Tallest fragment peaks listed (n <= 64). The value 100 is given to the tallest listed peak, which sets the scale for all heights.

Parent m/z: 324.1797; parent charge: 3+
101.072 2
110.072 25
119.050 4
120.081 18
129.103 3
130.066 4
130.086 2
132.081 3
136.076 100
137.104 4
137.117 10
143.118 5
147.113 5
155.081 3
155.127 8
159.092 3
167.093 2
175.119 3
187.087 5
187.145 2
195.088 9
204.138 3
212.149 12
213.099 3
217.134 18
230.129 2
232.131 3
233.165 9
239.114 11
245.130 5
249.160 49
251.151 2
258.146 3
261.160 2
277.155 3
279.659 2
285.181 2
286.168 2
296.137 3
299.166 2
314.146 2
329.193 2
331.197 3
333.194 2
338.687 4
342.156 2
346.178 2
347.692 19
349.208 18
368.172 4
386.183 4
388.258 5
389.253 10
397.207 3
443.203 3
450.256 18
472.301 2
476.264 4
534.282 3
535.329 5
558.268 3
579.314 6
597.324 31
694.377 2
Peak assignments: y1 +K[Label:13C(6)15N(2)] (155.127), y2 +G (212.149), y3 +H (349.208), y4 +T (450.256), y5 +F (597.324), y5^2+ (299.166), y6 +P (694.377), y6^2+ (347.692), y6^3+ (232.131), b2 +YI (277.155), y1-H2O (137.117), y3-H2O (331.197), y5-H2O (579.314), y6-H2O^2+ (338.687), a2 (249.160), int HG-CO (167.093), int HG (195.088), int PF-CO (217.134), int TH (239.114), int PF (245.130), int THG (296.137), int PFT (346.178), int FTH-H2O (368.172), int FTH (386.183), int FTHG (443.203), Imm-H (110.072), Imm-F (120.081), Imm-Y (136.076)
Top candidate: YIPFTHGK[Label:13C(6)15N(2)] 99%
Modified residues: a heavy SILAC label on K8
Formula: C41[13C]6H67N9[15N]2O11
Theoretical neutral mass: 969.5164 Da
Error: +0.9 ppm
Share of listed intensity explained: 76%
Bond coverage: 6 of 7
Species: Homo sapiens
Measured neutral mass: 969.517 Da
Residues whose order the peaks leave open: Y1-I2

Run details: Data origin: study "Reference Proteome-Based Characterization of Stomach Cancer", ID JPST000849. The sample derives from Homo sapiens. Sample conditions: strain: SNU-1; material: cells; health: stomach cancer; fraction: fraction 7. Enzyme used for proteolysis: trypsin. Which instrument and fragmentation? Q Exactive and HCD.